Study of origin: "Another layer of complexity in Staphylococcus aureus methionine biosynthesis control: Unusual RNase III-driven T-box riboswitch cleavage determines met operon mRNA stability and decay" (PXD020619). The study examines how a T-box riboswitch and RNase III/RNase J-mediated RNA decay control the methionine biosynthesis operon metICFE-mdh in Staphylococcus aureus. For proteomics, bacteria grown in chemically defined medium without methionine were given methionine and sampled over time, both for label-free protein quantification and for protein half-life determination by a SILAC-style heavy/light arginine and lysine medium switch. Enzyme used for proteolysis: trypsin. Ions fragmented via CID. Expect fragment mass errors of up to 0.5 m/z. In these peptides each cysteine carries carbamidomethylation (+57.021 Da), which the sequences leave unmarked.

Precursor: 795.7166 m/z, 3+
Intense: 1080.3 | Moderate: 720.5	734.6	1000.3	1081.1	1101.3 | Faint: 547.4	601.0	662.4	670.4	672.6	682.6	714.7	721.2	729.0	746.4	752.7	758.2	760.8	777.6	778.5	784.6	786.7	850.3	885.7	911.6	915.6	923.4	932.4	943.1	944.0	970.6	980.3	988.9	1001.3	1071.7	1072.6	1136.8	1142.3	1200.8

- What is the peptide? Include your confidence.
  IICNDAIELNEYFKDGEVSR 99%

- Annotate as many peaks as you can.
  547.4 -> y5; 662.4 -> y6; 672.6 -> y11²⁺; 720.5 -> y18³⁺ or y12-NH3²⁺; 729.0 -> y12²⁺; 758.2 -> y19³⁺; 784.6 -> y13-H2O²⁺; 850.3 -> y14²⁺; 885.7 -> y15²⁺; 943.1 -> y16²⁺; 1000.3 -> y17²⁺; 1080.3 -> y18²⁺

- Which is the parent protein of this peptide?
  tRNA (guanine-N(7)-)-methyltransferase (trmB, A6QHT1), residues 91 to 110.

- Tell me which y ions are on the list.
  y5, y6, y11, y12, y14, y15, y16, y17, y18 and y19.

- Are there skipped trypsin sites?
  Missed cleavage count: 1; located after K14.